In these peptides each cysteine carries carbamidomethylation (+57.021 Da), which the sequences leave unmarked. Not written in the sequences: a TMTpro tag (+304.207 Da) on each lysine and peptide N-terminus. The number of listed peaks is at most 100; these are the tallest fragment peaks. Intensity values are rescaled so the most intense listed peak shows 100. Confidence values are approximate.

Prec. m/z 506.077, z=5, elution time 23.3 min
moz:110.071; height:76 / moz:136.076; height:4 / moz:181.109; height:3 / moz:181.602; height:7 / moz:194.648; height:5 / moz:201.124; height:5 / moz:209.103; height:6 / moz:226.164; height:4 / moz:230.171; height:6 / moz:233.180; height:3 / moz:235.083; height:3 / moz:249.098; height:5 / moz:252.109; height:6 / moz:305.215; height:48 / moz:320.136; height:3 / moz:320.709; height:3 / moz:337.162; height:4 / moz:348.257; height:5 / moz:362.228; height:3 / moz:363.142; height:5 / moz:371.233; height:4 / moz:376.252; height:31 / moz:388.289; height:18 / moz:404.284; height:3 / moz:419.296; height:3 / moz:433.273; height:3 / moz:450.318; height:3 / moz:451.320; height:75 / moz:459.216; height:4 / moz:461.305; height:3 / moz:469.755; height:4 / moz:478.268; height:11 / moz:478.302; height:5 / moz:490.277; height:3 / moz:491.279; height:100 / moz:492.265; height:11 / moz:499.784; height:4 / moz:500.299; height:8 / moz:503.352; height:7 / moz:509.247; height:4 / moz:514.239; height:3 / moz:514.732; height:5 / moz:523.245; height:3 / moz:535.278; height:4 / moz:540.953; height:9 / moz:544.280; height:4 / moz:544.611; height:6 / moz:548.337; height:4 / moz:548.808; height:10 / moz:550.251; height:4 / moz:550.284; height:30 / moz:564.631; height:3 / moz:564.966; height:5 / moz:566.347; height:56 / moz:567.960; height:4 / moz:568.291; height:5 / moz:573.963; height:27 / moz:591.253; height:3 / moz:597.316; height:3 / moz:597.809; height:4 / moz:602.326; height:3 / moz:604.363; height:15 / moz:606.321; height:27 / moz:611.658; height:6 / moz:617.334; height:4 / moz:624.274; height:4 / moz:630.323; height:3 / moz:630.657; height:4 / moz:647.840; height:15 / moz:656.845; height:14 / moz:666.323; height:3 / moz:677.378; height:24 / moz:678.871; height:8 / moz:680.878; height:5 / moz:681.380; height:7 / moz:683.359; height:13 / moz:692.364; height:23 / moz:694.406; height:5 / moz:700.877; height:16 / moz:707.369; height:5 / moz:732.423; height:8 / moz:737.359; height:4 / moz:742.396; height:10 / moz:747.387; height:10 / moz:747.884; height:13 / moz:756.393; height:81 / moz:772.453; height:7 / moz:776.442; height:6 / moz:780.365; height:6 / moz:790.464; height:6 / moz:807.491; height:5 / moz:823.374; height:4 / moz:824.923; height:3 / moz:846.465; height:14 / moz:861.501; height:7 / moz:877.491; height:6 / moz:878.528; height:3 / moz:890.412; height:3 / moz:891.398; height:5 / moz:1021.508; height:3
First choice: ADLQNHLDTAQHALQDK, confident
PTMs: only the fixed ones
Molecular formula: C96[13C]14H178N28[15N]4O35
Calculated mass: 2525.3483 Da
Explained intensity: 72%
Bond coverage: 16 of 16
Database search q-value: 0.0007
Measured neutral mass: 2525.349 Da
Stretches of unproven order: none
Fragment ions: 110.071 (immonium H), 181.109 (HA-CO internal), 209.103 (HA internal), 226.164 (y1++), 252.109 (NH internal), 305.215 (whole tag), 337.162 (AQH internal), 348.257 (a1), 376.252 (b1), 451.320 (y1), 491.279 (b2), 492.265 (b6++), 499.784 (y6-NH3++), 548.337 (y2-H2O), 548.808 (b7++), 550.284 (b12+++), 566.347 (y2), 573.963 (b13+++), 597.316 (b8-H2O++), 597.809 (b8-NH3++), 604.363 (b3), 606.321 (b8++), 611.658 (b14+++), 647.840 (b9-H2O++), 656.845 (b9++), 677.378 (y3-NH3), 683.359 (b10-H2O++), 692.364 (b10++), 694.406 (y3), 707.369 (y10-NH3++), 732.423 (b4), 747.387 (b11-H2O++), 747.884 (b11-NH3++), 756.393 (b11++), 790.464 (y4-NH3), 807.491 (y4), 824.923 (b12++), 846.465 (b5), 861.501 (y5-NH3), 878.528 (y5)

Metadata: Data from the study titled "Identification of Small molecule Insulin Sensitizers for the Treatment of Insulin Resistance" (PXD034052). The sample was taken from Mus musculus. Digestion of the proteins employed trypsin. MS2 spectra: HCD, acquired on Orbitrap Eclipse.